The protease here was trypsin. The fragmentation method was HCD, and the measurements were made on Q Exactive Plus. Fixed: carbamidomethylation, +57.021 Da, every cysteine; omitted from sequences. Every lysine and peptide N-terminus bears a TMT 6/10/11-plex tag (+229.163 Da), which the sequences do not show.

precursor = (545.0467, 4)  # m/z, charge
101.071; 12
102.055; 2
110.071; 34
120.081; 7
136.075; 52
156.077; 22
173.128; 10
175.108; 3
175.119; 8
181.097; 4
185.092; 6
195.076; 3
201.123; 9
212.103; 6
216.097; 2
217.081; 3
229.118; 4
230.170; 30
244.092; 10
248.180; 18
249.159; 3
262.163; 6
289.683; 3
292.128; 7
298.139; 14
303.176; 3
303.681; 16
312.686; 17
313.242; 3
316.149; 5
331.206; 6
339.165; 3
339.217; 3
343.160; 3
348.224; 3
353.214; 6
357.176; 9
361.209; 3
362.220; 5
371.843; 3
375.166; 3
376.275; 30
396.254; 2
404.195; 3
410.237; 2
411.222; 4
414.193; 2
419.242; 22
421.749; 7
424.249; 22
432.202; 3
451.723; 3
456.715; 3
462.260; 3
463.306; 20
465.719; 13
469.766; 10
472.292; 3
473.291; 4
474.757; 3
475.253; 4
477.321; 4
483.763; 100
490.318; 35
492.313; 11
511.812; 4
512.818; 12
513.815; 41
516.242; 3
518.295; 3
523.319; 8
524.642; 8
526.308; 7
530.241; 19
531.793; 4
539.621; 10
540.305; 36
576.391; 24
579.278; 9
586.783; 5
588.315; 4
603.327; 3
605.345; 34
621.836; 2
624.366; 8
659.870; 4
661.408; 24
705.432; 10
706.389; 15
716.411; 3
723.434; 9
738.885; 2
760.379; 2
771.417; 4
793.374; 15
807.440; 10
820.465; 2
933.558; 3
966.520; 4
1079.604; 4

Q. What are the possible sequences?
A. GHVTVNELYQTTDNK
Estimated probability: 0.99
Could also be: nothing close

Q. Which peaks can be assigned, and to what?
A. 101.07 (imm. Q); 102.06 (imm. E); 110.07 (imm. H); 136.08 (imm. Y); 173.13 (internal VT-CO); 201.12 (internal VT); 216.10 (internal NE-CO); 217.08 (internal TD); 230.17 (whole tag); 244.09 (internal NE); 262.16 (b3^2); 292.13 (internal YQ); 303.18 (y3^2); 303.68 (b4-H2O^2); 312.69 (b4^2); 339.17 (internal NEL-H2O); 343.16 (internal VNE); 353.21 (b5-H2O^2); 357.18 (internal NEL); 362.22 (b5^2); 376.28 (y1); 396.25 (a2); 410.24 (b6-H2O^2); 419.24 (b6^2); 424.25 (b2); 473.29 (y2-NH3); 474.76 (b7-H2O^2); 475.25 (b7-NH3^2); 483.76 (b7^2); 490.32 (y2); 523.32 (b3); 531.79 (b8-NH3^2); 540.31 (b8^2); 588.32 (y3-NH3); 605.35 (y3); 621.84 (b9^2); 624.37 (b4); 706.39 (y4); 723.43 (b5); 807.44 (y5); 966.52 (b7); 1079.60 (b8)

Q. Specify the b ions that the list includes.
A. b2, b3, b4, b5, b6, b7, b8 and b9.

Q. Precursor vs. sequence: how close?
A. Calculation gives m/z 545.0455, hence an error of +2.2 ppm.